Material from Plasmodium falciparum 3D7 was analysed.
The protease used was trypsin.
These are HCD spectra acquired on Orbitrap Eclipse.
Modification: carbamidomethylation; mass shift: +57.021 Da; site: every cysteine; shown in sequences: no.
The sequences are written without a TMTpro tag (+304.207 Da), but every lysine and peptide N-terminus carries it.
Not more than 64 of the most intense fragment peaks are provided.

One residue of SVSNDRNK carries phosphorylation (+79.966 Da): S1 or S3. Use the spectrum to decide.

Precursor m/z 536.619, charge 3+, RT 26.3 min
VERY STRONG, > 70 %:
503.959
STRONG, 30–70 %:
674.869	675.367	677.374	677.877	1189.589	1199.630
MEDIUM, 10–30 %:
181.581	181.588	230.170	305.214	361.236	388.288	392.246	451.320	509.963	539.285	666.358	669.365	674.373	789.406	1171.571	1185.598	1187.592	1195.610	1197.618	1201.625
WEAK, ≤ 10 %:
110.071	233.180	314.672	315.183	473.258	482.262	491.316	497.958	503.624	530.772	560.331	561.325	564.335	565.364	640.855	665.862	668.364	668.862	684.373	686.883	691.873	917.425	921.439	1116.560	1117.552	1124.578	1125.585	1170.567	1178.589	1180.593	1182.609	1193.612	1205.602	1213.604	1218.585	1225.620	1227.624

Site = S3; peptide = SVS(+79.97)NDRNK. b1 at 392.246 and b2 at 491.316 will fit S3 but will not fit S1.

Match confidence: 99%
Interpreted peaks:
305.214 → cleaved tag
361.236 → y3++
392.246 → b1
451.320 → y1
473.258 → b6-H3PO4++
491.316 → b2
503.959 → precursor-H3PO4+++
560.331 → b3-H3PO4
565.364 → y2
789.406 → b5-H3PO4